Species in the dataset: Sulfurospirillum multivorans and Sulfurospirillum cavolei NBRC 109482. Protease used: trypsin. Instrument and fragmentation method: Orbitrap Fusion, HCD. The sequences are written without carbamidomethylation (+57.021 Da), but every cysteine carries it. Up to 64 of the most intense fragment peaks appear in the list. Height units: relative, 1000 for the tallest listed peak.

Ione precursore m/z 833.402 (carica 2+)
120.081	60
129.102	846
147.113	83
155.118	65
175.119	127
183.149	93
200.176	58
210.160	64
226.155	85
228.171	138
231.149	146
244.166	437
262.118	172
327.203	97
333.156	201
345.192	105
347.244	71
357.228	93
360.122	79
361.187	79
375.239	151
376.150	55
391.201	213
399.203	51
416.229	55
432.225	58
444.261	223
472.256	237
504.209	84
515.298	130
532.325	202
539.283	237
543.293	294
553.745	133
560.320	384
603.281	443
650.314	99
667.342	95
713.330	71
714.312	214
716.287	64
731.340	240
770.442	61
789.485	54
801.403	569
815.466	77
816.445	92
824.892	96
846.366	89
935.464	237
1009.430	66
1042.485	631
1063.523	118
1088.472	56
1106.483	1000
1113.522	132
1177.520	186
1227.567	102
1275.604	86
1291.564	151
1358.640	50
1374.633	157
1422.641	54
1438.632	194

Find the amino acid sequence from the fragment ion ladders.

Neutral precursor mass: 1664.789 Da, from m/z 833.402 at charge 2+.

y ions: C-terminus first, starting mass water plus a proton (19.018):
y1 147.113: +128.095 = K
y2 244.166: +97.053 = P
y3 391.201: +147.035 = M(+15.99)
y5 603.281: +212.080 = a gap consistent with D + P
y6 731.340: +128.059 = Q
y7 846.366: +115.026 = D
y8 1009.430: +163.064 = Y
y9 1106.483: +97.053 = P
y10 1177.520: +71.037 = A
y11 1291.564: +114.044 = N
y12 1438.632: +147.068 = F
What remains between the final y ion and the whole peptide (MH+)? 227.16 = a gap consistent with K + V

b fragments, read from the N-terminus, starting with one proton (1.007):
b2 228.171: +227.164 = a gap consistent with K + V
b3 375.239: +147.068 = F
b5 560.320: +185.081 = a gap consistent with A + N, or G + Q
b? 935.464: +375.144 = residues left unassigned
b? 1063.523: +128.059 = Q
b? 1275.604: +212.081 = a gap consistent with D + P
b? 1422.641: +147.037 = M(+15.99)
From the final b ion to the whole peptide (MH+ minus water): 225.15 = a gap consistent with K + P

Partial sequence: (227.164 Da)FNAPYDQ(212.081 Da)M[+15.9949]PK.

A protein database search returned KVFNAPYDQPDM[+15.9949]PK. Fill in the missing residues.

227.164 = KV (calculated 227.163)
212.081 = PD (calculated 212.080)
Whole peptide: calculated 1664.787 Da, measured 1664.789.

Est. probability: 99%
Marked peaks:
mz,ion
120.081,imm. F
129.102,y1-H2O
147.113,y1
200.176,a2
210.160,b2-H2O
226.155,y2-H2O
228.171,b2
244.166,y2
262.118,int FN
327.203,y3-CH4SO
333.156,int FNA
347.244,a3
357.228,b3-H2O
360.122,int PDM[+15.9949]
361.187,int VFN
375.239,b3
376.150,int PYD
391.201,y3
432.225,int VFNA
472.256,b4-NH3
504.209,int PYDQ
532.325,a5
539.283,y5-CH4SO
543.293,b5-NH3
553.745,y9(2+)
560.320,b5
603.281,y5
667.342,y6-CH4SO
713.330,y6-H2O
714.312,y6-NH3
716.287,int PYDQPD
731.340,y6
801.403,parent-CH4SO(2+)
824.892,parent-NH3(2+)
846.366,y7
935.464,b8
1009.430,y8
1042.485,y9-CH4SO
1063.523,b9
1088.472,y9-H2O
1106.483,y9
1113.522,y10-CH4SO
1177.520,y10
1227.567,y11-CH4SO
1275.604,b11
1291.564,y11
1358.640,b12-CH4SO
1374.633,y12-CH4SO
1422.641,b12
1438.632,y12